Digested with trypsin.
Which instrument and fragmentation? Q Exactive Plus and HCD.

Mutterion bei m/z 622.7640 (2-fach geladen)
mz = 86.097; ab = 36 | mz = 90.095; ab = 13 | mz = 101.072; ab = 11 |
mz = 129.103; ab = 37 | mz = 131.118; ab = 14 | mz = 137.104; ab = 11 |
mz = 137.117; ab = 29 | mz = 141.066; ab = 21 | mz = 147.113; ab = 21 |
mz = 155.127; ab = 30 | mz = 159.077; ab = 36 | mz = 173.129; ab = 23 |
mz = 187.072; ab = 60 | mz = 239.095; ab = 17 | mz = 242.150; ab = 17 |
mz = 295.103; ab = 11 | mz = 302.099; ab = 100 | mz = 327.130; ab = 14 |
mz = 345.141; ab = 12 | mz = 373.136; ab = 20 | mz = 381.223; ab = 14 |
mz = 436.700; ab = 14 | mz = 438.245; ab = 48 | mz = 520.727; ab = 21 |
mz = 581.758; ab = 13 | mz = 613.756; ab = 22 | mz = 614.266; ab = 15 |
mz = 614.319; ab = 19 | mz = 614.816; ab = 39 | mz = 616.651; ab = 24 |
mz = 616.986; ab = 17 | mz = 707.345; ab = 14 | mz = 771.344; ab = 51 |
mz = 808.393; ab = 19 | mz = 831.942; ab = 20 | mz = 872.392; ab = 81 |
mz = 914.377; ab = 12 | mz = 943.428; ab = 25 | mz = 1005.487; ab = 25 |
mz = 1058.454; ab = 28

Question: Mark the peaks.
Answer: 302.10 -> b3, 872.39 -> y8, 187.07 -> b2, 771.34 -> y7, 438.25 -> y4, 159.08 -> a2, 155.13 -> y1, 137.12 -> y1-18, 1058.45 -> y10, 943.43 -> y9, 613.76 -> precursor-18^2, 520.73 -> y10-18^2, 373.14 -> b4, 808.39 -> y8-64, 436.70 -> y8^2, 381.22 -> y3, 707.35 -> y7-64, 345.14 -> a4

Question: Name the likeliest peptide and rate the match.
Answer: ADDATM(ox)GEGPEK(+8) - almost certain

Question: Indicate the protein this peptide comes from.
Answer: Protein ROP (Rop, Q07327), residues 225 to 236.

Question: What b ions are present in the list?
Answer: b2, b3 and b4.